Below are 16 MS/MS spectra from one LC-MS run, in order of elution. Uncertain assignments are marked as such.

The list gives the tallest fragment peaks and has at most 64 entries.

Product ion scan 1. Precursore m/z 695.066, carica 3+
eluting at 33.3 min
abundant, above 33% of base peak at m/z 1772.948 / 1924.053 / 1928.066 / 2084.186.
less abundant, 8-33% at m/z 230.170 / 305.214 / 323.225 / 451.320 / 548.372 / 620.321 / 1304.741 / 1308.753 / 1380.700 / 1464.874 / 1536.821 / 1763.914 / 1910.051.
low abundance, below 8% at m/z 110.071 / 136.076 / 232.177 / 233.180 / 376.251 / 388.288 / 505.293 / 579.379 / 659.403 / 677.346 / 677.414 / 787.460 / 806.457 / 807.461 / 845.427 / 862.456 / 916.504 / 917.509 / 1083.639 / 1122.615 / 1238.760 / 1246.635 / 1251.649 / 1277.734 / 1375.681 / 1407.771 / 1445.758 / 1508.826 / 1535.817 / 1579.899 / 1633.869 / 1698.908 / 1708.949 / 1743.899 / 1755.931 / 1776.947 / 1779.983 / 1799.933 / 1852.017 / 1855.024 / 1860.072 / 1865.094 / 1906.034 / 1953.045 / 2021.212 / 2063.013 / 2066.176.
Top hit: (+304.21)-AEDGPAK(+304.21)EEPK(+304.21) (0.99)
Mods: a TMTpro tag on the N-terminus, a TMTpro tag on K7 and a TMTpro tag on K11
Protein: Neuromodulin (Gap43, P07936)
Species: Rattus norvegicus
Peak annotations: {"305.214": "whole tag", "376.251": "b1", "451.320": "y1", "505.293": "b2", "548.372": "y2", "620.321": "b3", "659.403": "y3-H2O", "677.346": "b4", "677.414": "y3", "806.457": "y4", "845.427": "b6", "1238.760": "y5", "1277.734": "b7", "1535.817": "b9"}

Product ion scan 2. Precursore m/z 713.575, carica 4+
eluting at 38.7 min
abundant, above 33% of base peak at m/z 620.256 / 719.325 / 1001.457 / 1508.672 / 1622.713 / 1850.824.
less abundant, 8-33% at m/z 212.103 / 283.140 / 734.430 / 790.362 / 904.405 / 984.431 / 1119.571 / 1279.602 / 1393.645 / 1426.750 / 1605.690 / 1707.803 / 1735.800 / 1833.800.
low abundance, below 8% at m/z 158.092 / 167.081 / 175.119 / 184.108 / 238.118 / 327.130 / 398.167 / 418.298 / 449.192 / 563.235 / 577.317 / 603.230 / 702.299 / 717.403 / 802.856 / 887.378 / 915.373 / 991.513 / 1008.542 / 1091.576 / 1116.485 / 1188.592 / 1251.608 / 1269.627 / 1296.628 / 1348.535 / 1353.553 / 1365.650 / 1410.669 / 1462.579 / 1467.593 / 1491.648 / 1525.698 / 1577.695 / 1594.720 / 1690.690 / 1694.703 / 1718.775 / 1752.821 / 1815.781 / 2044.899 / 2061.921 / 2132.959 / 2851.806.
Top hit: (+304.21)-LC(+57.02)RPC(+57.02)QC(+57.02)NDNIDPNAVGNC(+57.02)NR (0.99)
Mods: a TMTpro tag on the N-terminus, carbamidomethylation on C2, carbamidomethylation on C5, carbamidomethylation on C7 and carbamidomethylation on C19
Protein: Laminin subunit gamma-1 (Lamc1, F1MAA7)
Species: Rattus norvegicus
Peak annotations: {"158.092": "y1-NH3", "175.119": "y1", "184.108": "PN-CO internal", "212.103": "PN internal", "283.140": "PNA internal", "327.130": "DPN internal", "398.167": "DPNA internal", "418.298": "b1", "449.192": "y3", "563.235": "y4", "603.230": "y5-NH3", "620.256": "y5", "702.299": "y6-NH3", "717.403": "b3-NH3", "719.325": "y6", "734.430": "b3", "790.362": "y7", "802.856": "b10-H2O(2+)", "887.378": "y8-NH3", "904.405": "y8", "984.431": "y9-NH3", "991.513": "b5", "1001.457": "y9", "1091.576": "a6", "1116.485": "y10", "1119.571": "b6", "1251.608": "a7", "1279.602": "b7", "1365.650": "a8", "1393.645": "b8", "1491.648": "b9-NH3", "1508.672": "b9", "1594.720": "a10", "1605.690": "b10-NH3", "1622.713": "b10", "1707.803": "a11", "1718.775": "b11-NH3", "1735.800": "b11", "1833.800": "b12-NH3", "1850.824": "b12", "2044.899": "b14-NH3", "2061.921": "b14", "2132.959": "b15"}

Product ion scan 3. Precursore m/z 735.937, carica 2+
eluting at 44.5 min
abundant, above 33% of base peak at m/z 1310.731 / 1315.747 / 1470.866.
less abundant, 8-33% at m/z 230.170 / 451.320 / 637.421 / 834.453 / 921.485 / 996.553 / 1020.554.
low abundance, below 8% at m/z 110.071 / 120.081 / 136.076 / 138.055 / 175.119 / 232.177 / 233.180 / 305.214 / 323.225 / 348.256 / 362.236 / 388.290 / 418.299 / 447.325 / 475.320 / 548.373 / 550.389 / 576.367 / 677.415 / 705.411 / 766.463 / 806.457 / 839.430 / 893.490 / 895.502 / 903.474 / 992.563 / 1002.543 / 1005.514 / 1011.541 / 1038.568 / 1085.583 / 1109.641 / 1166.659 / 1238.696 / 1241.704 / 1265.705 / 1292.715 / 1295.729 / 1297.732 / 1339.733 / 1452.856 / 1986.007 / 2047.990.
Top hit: (+304.21)-GITEESVK(+304.21) (0.99)
Mods: a TMTpro tag on the N-terminus and a TMTpro tag on K8
Protein: Apoptotic chromatin condensation inducer in the nucleus (Acin1, E9PST5)
Species: Rattus norvegicus
Peak annotations: {"305.214": "whole tag", "362.236": "b1", "447.325": "a2", "451.320": "y1", "475.320": "b2", "548.373": "a3", "550.389": "y2", "576.367": "b3", "637.421": "y3", "677.415": "a4", "705.411": "b4", "766.463": "y4", "806.457": "a5", "834.453": "b5", "893.490": "a6", "895.502": "y5", "903.474": "b6-H2O", "921.485": "b6", "992.563": "a7", "996.553": "y6", "1002.543": "b7-H2O", "1020.554": "b7", "1109.641": "y7", "1470.866": "prec"}

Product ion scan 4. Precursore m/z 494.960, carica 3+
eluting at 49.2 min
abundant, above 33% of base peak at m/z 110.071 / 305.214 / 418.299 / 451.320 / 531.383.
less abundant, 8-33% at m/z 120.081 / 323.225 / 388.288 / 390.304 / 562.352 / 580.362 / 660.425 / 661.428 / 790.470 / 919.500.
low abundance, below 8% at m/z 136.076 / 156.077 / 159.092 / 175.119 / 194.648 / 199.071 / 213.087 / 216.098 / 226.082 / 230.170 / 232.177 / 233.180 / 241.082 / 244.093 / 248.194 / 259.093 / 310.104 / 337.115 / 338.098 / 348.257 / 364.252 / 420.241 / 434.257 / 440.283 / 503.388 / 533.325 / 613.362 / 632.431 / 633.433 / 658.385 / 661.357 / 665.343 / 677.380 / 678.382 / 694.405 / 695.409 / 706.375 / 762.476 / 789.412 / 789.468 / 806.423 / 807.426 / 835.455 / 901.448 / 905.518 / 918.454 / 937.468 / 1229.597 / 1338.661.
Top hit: (+304.21)-LIEENEK(+304.21) (0.99)
Mods: a TMTpro tag on the N-terminus and a TMTpro tag on K7
Peak annotations: {"216.098": "EN-CO internal", "226.082": "EN-H2O internal", "241.082": "EE-H2O internal", "244.093": "EN internal", "259.093": "EE internal", "305.214": "whole tag", "390.304": "a1", "418.299": "b1", "451.320": "y1", "503.388": "a2", "531.383": "b2", "562.352": "y2-H2O", "580.362": "y2", "632.431": "a3", "660.425": "b3", "677.380": "y3-NH3", "694.405": "y3", "789.468": "b4", "806.423": "y4-NH3"}

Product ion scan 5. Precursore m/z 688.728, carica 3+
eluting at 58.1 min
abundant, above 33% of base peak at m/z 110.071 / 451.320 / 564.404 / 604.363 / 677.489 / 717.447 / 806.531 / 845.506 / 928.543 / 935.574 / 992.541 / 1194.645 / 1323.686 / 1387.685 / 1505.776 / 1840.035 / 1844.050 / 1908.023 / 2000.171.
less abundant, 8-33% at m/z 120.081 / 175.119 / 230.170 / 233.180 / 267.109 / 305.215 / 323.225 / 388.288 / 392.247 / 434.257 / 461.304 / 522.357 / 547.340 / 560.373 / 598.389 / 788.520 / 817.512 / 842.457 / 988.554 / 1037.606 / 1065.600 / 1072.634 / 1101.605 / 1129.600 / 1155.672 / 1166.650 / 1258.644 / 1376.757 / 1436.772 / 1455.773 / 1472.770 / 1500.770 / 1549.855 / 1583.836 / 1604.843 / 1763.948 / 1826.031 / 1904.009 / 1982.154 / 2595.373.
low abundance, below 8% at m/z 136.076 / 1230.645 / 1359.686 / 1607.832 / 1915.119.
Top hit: (+304.21)-EIGLQM(+15.99)HEELLK(+304.21) (0.99)
Mods: a TMTpro tag on the N-terminus, oxidation on M6 and a TMTpro tag on K12
Protein: SLIT-ROBO Rho GTPase activating protein 3 (Srgap3, A0A8I6GHT9)
Species: Rattus norvegicus
Peak annotations: {"110.071": "imm. H", "267.109": "HE internal", "305.215": "whole tag", "434.257": "b1", "451.320": "y1", "547.340": "b2", "564.404": "y2", "604.363": "b3", "677.489": "y3", "717.447": "b4", "788.520": "y4-H2O", "806.531": "y4", "817.512": "a5", "845.506": "b5", "928.543": "b6-CH4SO", "935.574": "y5", "992.541": "b6", "1065.600": "b7-CH4SO", "1072.634": "y6", "1101.605": "a7", "1129.600": "b7", "1155.672": "y7-CH4SO", "1194.645": "b8-CH4SO", "1230.645": "a8", "1258.644": "b8", "1323.686": "b9-CH4SO", "1359.686": "a9", "1387.685": "b9", "1436.772": "b10-CH4SO", "1472.770": "a10", "1500.770": "b10", "1549.855": "b11-CH4SO"}

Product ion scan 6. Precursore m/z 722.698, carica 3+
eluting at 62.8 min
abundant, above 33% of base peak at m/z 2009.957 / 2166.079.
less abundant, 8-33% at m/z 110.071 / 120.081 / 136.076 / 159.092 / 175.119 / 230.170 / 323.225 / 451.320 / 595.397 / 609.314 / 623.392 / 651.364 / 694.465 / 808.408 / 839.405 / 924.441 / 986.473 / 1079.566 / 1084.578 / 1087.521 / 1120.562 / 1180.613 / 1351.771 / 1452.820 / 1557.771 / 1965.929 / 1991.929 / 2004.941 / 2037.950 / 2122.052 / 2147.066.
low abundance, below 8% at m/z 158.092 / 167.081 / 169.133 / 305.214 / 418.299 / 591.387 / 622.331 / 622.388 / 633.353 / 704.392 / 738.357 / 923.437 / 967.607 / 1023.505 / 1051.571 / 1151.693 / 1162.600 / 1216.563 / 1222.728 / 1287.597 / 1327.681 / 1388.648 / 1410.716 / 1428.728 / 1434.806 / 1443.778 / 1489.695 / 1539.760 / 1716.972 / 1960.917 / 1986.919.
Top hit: (+304.21)-RSETTAETFTEWTFR (0.99)
Mods: a TMTpro tag on the N-terminus
Protein: Sodium channel regulatory subunit beta-1 (Scn1b, Q00954)
Species: Rattus norvegicus
Peak annotations: {"120.081": "imm. F", "158.092": "y1-NH3", "159.092": "imm. W", "175.119": "y1", "305.214": "whole tag", "609.314": "y4", "738.357": "y5", "839.405": "y6", "986.473": "y7", "1051.571": "a7", "1079.566": "b7", "1087.521": "y8", "1162.600": "b8-H2O", "1180.613": "b8", "1216.563": "y9", "1287.597": "y10", "1327.681": "b9", "1388.648": "y11", "1410.716": "b10-H2O", "1428.728": "b10", "1489.695": "y12", "1539.760": "b11-H2O", "1557.771": "b11", "2166.079": "prec"}

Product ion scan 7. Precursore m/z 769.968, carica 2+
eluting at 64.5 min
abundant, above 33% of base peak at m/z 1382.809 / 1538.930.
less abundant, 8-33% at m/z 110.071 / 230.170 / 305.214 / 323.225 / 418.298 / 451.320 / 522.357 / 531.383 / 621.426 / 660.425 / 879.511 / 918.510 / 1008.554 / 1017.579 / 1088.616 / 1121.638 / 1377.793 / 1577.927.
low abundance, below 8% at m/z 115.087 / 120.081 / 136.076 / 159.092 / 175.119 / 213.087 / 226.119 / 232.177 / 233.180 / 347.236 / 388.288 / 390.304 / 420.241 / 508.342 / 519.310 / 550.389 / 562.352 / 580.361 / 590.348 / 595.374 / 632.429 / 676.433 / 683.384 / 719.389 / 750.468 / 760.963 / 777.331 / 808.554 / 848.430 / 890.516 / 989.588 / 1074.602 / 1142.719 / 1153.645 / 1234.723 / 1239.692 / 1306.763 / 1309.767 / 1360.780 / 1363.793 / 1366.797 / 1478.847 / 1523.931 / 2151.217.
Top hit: (+304.21)-LLEEEVAK(+304.21) (0.99)
Mods: a TMTpro tag on the N-terminus and a TMTpro tag on K8
Protein: Golgin B1 (Golgb1, G3V6A8)
Species: Rattus norvegicus
Peak annotations: {"305.214": "whole tag", "390.304": "a1", "418.298": "b1", "451.320": "y1", "522.357": "y2", "531.383": "b2", "621.426": "y3", "632.429": "a3", "660.425": "b3", "750.468": "y4", "760.963": "prec-H2O(2+)", "879.511": "y5", "890.516": "a5", "918.510": "b5", "989.588": "a6", "1008.554": "y6", "1017.579": "b6", "1088.616": "b7", "1121.638": "y7", "1538.930": "prec"}

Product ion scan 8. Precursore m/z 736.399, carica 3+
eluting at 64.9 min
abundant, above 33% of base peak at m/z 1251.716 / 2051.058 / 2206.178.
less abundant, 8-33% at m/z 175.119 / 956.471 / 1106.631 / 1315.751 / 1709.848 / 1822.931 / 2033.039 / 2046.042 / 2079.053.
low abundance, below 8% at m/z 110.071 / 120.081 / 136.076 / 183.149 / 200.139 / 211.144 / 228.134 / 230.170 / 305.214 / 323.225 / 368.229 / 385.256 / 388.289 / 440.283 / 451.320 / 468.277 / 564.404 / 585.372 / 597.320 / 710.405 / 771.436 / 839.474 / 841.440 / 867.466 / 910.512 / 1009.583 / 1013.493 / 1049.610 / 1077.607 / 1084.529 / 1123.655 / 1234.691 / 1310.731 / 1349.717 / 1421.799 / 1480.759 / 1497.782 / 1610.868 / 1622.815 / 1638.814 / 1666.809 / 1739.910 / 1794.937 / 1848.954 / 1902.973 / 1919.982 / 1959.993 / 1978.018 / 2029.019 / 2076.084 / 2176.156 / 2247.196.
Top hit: (+304.21)-YEIMDGAPVRGESIPIR (0.99)
Mods: a TMTpro tag on the N-terminus
Protein: Similar to Vacuolar protein sorting 26 homolog (VPS26 protein homolog), isoform CRA_a (Vps26b, M0R4K2)
Species: Rattus norvegicus
Peak annotations: {"136.076": "imm. Y", "175.119": "y1", "183.149": "IP-CO internal", "211.144": "IP internal", "305.214": "whole tag", "368.229": "y3-NH3", "385.256": "y3", "440.283": "a1", "468.277": "b1", "585.372": "y5", "597.320": "b2", "710.405": "b3", "771.436": "y7", "841.440": "b4", "910.512": "y8-NH3", "956.471": "b5", "1009.583": "y9-NH3", "1013.493": "b6", "1084.529": "b7", "1106.631": "y10-NH3", "1123.655": "y10", "1234.691": "y12-NH3", "1251.716": "y12", "1349.717": "y13-NH3", "1480.759": "y14-NH3", "1497.782": "y14", "1610.868": "y15", "1622.815": "b12", "1709.848": "b13", "1739.910": "y16", "1794.937": "a14", "1822.931": "b14", "1902.973": "b15-NH3", "1919.982": "b15"}

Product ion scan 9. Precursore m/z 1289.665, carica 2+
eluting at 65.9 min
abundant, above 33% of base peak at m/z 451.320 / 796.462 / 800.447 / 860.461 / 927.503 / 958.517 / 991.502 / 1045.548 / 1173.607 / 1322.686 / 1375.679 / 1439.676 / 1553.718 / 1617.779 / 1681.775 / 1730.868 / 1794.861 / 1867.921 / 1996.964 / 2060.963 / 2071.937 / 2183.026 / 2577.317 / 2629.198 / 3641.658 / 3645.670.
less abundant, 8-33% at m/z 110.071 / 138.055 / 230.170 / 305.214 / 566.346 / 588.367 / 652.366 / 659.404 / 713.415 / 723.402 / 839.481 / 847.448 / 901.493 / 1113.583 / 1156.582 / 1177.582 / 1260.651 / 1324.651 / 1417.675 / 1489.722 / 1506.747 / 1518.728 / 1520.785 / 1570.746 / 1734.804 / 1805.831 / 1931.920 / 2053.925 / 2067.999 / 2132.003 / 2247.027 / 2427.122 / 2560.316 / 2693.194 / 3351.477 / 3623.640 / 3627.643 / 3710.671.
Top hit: (+304.21)-ESPAGTPNPTPPSSPSVGGVPWR (0.60)
Peak annotations: {"305.214": "whole tag", "847.448": "b6", "1322.686": "y13", "1520.785": "y15", "1617.779": "y16-NH3"}

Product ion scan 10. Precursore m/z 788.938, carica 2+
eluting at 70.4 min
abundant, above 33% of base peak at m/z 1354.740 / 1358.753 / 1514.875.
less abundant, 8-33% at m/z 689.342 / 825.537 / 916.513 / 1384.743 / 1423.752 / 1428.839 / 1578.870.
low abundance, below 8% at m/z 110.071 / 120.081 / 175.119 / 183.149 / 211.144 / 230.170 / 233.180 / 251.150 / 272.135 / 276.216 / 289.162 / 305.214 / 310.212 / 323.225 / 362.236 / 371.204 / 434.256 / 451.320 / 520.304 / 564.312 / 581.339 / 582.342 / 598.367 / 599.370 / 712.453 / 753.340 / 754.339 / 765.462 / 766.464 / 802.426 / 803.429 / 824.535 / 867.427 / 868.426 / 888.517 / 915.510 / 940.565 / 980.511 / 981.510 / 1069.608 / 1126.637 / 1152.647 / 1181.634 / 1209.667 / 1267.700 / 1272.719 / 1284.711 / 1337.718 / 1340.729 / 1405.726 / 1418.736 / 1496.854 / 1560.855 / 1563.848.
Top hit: (+304.21)-GM(+15.99)EDLIPLVNR (0.90)
Mods: a TMTpro tag on the N-terminus and oxidation on M2
Protein: Dynamin-1 (Dnm1, P21575)
Species: Rattus norvegicus
Peak annotations: {"175.119": "y1", "272.135": "y2-NH3", "289.162": "y2", "305.214": "whole tag", "362.236": "b1", "371.204": "y3-NH3", "581.339": "y5-NH3", "598.367": "y5", "689.342": "b4-CH4SO", "753.340": "b4", "802.426": "b5-CH4SO", "824.535": "y7", "915.510": "b6-CH4SO", "1384.743": "b10-H2O"}

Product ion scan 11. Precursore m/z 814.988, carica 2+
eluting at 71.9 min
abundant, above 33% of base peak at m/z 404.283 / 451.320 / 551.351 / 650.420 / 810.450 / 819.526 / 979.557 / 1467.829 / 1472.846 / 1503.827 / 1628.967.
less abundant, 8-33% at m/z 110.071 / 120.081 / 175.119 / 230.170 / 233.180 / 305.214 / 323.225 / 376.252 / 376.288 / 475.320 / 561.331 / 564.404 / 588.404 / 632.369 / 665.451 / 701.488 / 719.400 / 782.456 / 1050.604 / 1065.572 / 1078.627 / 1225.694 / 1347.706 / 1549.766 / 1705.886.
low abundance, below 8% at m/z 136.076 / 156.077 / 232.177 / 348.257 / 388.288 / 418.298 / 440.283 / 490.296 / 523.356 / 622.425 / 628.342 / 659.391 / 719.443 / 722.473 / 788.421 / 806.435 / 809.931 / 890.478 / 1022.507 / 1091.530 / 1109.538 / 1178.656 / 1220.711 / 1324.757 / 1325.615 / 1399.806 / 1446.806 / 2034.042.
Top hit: (+304.21)-VFVC(+57.02)PGTLK(+304.21) (0.99)
Mods: a TMTpro tag on the N-terminus, carbamidomethylation on C4 and a TMTpro tag on K9
Peak annotations: {"120.081": "imm. F", "305.214": "whole tag", "376.288": "a1", "404.283": "b1", "451.320": "y1", "523.356": "a2", "551.351": "b2", "564.404": "y2", "622.425": "a3", "650.420": "b3", "665.451": "y3", "722.473": "y4", "782.456": "a4", "810.450": "b4", "819.526": "y5", "979.557": "y6", "1065.572": "b7", "1078.627": "y7", "1178.656": "b8", "1225.694": "y8", "1628.967": "prec"}

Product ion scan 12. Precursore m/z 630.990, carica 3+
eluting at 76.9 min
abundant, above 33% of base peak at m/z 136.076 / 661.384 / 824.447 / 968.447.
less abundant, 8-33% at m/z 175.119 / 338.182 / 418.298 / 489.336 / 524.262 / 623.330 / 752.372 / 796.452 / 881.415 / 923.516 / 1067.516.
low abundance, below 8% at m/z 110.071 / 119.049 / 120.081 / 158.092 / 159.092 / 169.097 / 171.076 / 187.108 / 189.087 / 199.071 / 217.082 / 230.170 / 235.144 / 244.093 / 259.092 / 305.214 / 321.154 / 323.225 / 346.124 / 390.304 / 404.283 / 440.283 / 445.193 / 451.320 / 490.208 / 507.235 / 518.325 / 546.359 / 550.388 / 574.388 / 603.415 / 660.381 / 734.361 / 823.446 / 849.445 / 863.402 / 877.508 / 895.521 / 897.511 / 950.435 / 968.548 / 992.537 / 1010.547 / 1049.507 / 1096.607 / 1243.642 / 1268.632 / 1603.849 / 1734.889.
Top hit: (+304.21)-IAGDYVSEEVWYR (0.99)
Mods: a TMTpro tag on the N-terminus
Peak annotations: {"136.076": "imm. Y", "158.092": "y1-NH3", "159.092": "imm. W", "169.097": "VS-H2O internal", "175.119": "y1", "187.108": "VS internal", "189.087": "SE-CO internal", "199.071": "SE-H2O internal", "217.082": "SE internal", "244.093": "AGD internal", "259.092": "EE internal", "305.214": "whole tag", "321.154": "y2-NH3", "338.182": "y2", "346.124": "SEE internal", "390.304": "a1", "418.298": "b1", "445.193": "VSEE internal", "489.336": "b2", "507.235": "y3-NH3", "524.262": "y3", "546.359": "b3", "623.330": "y4", "661.384": "b4", "734.361": "y5-H2O", "752.372": "y5", "796.452": "a5", "824.447": "b5", "863.402": "y6-H2O", "881.415": "y6", "895.521": "a6", "923.516": "b6", "950.435": "y7-H2O", "968.447": "y7", "992.537": "b7-H2O", "1010.547": "b7", "1049.507": "y8-H2O", "1067.516": "y8", "1268.632": "b9"}

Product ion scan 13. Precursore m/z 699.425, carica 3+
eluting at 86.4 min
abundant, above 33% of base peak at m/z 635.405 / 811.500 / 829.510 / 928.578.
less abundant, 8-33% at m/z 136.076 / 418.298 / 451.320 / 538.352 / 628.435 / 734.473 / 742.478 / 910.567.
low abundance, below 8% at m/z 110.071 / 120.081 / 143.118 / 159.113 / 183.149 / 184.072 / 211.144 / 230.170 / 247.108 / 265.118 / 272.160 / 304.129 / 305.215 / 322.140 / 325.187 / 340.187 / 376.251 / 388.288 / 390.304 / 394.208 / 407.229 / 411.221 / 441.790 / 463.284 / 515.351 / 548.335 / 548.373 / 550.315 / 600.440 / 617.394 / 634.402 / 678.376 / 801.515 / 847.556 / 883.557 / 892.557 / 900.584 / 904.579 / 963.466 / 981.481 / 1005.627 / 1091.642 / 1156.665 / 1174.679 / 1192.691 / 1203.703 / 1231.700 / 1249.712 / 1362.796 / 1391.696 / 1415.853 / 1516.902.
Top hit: (+304.21)-LPINSVYTGIVPSK(+304.21) (0.99)
Mods: a TMTpro tag on the N-terminus and a TMTpro tag on K14
Protein: Mitochondrial antiviral-signaling protein (Mavs, Q66HG9)
Species: Rattus norvegicus
Peak annotations: {"136.076": "imm. Y", "183.149": "PI-CO internal", "211.144": "PI internal", "247.108": "YT-H2O internal", "265.118": "YT internal", "272.160": "TGI internal", "304.129": "YTG-H2O internal", "305.215": "whole tag", "322.140": "YTG internal", "325.187": "PIN internal", "390.304": "a1", "418.298": "b1", "451.320": "y1", "515.351": "b2", "538.352": "y2", "600.440": "a3", "617.394": "y3-H2O", "628.435": "b3", "635.405": "y3", "734.473": "y4", "742.478": "b4", "801.515": "a5", "811.500": "b5-H2O", "829.510": "b5", "847.556": "y5", "900.584": "a6", "904.579": "y6", "910.567": "b6-H2O", "928.578": "b6", "1005.627": "y7", "1091.642": "b7", "1174.679": "b8-H2O", "1192.691": "b8", "1231.700": "b9-H2O", "1249.712": "b9", "1362.796": "b10"}

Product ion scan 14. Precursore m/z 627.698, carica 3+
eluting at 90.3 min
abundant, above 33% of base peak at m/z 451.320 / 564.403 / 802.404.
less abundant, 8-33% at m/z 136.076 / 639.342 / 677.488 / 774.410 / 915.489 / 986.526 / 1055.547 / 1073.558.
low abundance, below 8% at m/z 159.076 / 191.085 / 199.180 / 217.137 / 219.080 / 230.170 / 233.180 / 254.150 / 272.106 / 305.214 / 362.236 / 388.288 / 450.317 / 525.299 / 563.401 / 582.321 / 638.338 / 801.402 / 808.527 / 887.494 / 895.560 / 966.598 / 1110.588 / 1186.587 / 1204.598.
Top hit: (+304.21)-GYGGYIASMILK(+304.21) (0.99)
Mods: a TMTpro tag on the N-terminus and a TMTpro tag on K12
Protein: Inactive dipeptidyl peptidase 10 (Dpp10, Q6Q629)
Species: Rattus norvegicus
Peak annotations: {"136.076": "imm. Y", "159.076": "AS internal", "191.085": "SM-CO internal", "219.080": "SM internal", "305.214": "whole tag", "362.236": "b1", "451.320": "y1", "525.299": "b2", "564.403": "y2", "582.321": "b3", "639.342": "b4", "677.488": "y3", "774.410": "a5", "802.404": "b5", "808.527": "y4", "887.494": "a6", "895.560": "y5", "915.489": "b6", "966.598": "y6", "986.526": "b7", "1055.547": "b8-H2O", "1073.558": "b8", "1186.587": "b9-H2O", "1204.598": "b9"}

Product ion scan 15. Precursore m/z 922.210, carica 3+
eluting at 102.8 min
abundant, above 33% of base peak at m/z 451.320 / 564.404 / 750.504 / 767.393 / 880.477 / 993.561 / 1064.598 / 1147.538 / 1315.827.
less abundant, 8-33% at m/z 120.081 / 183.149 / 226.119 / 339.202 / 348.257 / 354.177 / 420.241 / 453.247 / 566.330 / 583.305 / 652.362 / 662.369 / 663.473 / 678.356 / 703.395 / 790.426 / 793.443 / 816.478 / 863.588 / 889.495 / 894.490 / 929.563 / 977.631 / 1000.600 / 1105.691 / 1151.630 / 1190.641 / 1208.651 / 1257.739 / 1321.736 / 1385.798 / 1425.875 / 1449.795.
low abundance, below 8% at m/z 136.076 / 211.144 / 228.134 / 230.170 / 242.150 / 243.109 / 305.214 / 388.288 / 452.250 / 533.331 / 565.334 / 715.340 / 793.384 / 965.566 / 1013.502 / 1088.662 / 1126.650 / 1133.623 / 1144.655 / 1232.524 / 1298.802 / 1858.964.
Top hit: (+304.21)-M(+15.99)ISDLIASGIQPLQNLSVLK(+304.21) (0.99)
Mods: a TMTpro tag on the N-terminus, oxidation on M1 and a TMTpro tag on K20
Protein: Maleylacetoacetate isomerase (Gstz1, P57113)
Species: Rattus norvegicus
Peak annotations: {"183.149": "PL-CO internal", "211.144": "PL internal", "226.119": "QP internal", "228.134": "NL internal", "242.150": "IQ internal", "243.109": "QN internal", "305.214": "whole tag", "339.202": "IQP internal", "451.320": "y1", "452.250": "b1", "453.247": "PLQN internal", "564.404": "y2", "565.334": "b2", "566.330": "PLQNL internal", "652.362": "b3", "663.473": "y3", "703.395": "b4-CH4SO", "750.504": "y4", "767.393": "b4", "816.478": "b5-CH4SO", "863.588": "y5", "880.477": "b5", "929.563": "b6-CH4SO", "965.566": "a6", "977.631": "y6", "993.561": "b6", "1000.600": "b7-CH4SO", "1064.598": "b7", "1088.662": "y7-NH3", "1105.691": "y7", "1133.623": "b8-H2O", "1144.655": "b9-CH4SO", "1151.630": "b8", "1190.641": "b9-H2O", "1208.651": "b9", "1257.739": "b10-CH4SO", "1298.802": "y9-NH3", "1315.827": "y9", "1321.736": "b10", "1385.798": "b11-CH4SO", "1425.875": "y10-H2O", "1449.795": "b11"}

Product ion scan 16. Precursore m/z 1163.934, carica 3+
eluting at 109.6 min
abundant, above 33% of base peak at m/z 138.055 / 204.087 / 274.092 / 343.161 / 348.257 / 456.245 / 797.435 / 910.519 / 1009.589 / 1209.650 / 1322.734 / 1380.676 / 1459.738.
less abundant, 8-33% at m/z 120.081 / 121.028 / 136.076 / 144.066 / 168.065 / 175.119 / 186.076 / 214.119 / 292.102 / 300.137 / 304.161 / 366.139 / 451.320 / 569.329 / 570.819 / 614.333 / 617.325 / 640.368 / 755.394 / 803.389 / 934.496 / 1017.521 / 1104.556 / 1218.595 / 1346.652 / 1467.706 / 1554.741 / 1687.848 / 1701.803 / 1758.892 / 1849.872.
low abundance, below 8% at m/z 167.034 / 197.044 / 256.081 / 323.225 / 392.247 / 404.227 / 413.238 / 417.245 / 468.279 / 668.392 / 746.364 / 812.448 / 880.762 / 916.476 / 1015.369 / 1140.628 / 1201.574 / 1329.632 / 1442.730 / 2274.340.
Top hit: (+304.21)-YVTEIVMSIVTTFFSSPFSDQSTTLQTR (0.90)
Mods: a TMTpro tag on the N-terminus
Protein: Inositol 1,4,5-trisphosphate-gated calcium channel ITPR1 (Itpr1, P29994)
Species: Rattus norvegicus
Peak annotations: {"120.081": "imm. F", "136.076": "imm. Y", "175.119": "y1", "404.227": "y3", "468.279": "b1", "668.392": "b3", "797.435": "b4", "910.519": "b5", "916.476": "y8-H2O", "934.496": "y8", "1009.589": "b6", "1140.628": "b7", "1209.650": "b8-H2O", "1322.734": "b9-H2O", "1380.676": "y12", "1467.706": "y13", "1554.741": "y14", "1701.803": "y15"}

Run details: Species of origin: Rattus norvegicus. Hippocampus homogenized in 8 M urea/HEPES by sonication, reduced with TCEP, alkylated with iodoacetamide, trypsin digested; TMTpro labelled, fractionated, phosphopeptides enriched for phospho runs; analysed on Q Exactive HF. Recorded for this sample: material: hippocampus; time: young adult (8 weeks old at start); tmt mix: ethanol gavage and water gavage rats; fraction: 21. The proteins were cleaved with trypsin. The mass spectrometer was Q Exactive HF.